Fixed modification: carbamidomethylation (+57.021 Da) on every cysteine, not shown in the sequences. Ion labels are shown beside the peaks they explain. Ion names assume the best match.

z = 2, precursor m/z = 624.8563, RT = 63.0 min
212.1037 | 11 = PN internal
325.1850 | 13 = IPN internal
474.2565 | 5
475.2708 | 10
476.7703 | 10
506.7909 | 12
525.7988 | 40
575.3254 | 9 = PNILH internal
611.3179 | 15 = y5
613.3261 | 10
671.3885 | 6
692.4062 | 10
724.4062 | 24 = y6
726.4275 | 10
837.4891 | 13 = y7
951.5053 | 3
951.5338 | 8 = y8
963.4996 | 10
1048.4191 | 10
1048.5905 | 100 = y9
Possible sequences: {"SIPNILHEIGR": 0.99}
Chemical formula: C55H93N17O16
Backbone bonds with an ion: 5 of 10
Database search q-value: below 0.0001
Observed mass: 1247.698 Da

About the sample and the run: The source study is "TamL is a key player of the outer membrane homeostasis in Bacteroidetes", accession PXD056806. The analysed material came from Flavobacterium johnsoniae. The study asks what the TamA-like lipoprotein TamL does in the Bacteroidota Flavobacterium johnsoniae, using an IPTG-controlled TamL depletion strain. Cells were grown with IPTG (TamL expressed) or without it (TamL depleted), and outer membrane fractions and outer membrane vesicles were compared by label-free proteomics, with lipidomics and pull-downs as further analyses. Recorded for this sample: medium: CYE medium. The sample was digested using trypsin. The experiment used timsTOF Pro as its mass spectrometer.